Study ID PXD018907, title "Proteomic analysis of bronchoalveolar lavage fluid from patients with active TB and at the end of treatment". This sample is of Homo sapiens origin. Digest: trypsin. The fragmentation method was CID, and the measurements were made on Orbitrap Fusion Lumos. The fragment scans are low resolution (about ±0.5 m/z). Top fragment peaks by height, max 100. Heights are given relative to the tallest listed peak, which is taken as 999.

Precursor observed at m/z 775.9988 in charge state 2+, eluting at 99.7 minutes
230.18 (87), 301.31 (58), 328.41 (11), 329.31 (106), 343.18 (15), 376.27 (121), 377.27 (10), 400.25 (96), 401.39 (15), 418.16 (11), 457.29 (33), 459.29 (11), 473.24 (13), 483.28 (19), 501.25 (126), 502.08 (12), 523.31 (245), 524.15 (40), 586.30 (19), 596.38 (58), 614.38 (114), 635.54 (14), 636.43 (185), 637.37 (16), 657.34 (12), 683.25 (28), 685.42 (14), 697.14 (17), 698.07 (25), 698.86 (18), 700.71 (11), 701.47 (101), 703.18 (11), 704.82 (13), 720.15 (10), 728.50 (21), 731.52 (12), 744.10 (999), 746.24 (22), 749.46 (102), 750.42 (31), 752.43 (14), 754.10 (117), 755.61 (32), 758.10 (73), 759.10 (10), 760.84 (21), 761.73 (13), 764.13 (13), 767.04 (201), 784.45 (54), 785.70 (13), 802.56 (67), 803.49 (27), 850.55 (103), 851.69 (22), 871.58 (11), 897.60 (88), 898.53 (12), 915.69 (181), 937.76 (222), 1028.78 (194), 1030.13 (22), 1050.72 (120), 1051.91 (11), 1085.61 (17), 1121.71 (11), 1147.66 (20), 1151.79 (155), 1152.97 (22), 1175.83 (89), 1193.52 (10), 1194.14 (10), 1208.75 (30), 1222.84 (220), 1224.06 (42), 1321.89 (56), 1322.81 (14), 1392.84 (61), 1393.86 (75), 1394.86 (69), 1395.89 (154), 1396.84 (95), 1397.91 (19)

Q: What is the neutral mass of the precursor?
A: With 1.00728 as the proton mass, (m/z − 1.00728) × 2 = 1549.983 Da.

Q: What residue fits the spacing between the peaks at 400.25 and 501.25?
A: The gap amounts to 101.00; the matching residue is threonine (T) at residue mass 101.05.

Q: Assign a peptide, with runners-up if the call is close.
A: [+229.1629]-VATLSTLLFK[+229.1629] [almost certain, 99%]

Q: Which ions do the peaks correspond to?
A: [(301.31, "a1"), (329.31, "b1"), (376.27, "y1"), (377.27, "y1 13C"), (400.25, "b2"), (401.39, "b2 13C"), (501.25, "b3"), (502.08, "b3 13C"), (523.31, "y2"), (524.15, "y2 13C"), (596.38, "b4-H2O"), (614.38, "b4"), (636.43, "y3"), (637.37, "y3 13C"), (701.47, "b5"), (749.46, "y4"), (750.42, "y4 13C"), (767.04, "parent-H2O++"), (784.45, "b6-H2O"), (802.56, "b6"), (803.49, "b6 13C"), (850.55, "y5"), (851.69, "y5 13C"), (897.60, "b7-H2O"), (898.53, "b7-H2O 13C"), (915.69, "b7"), (937.76, "y6"), (1028.78, "b8"), (1050.72, "y7"), (1051.91, "y7 13C"), (1147.66, "a9"), (1151.79, "y8"), (1152.97, "y8 13C"), (1175.83, "b9"), (1222.84, "y9")]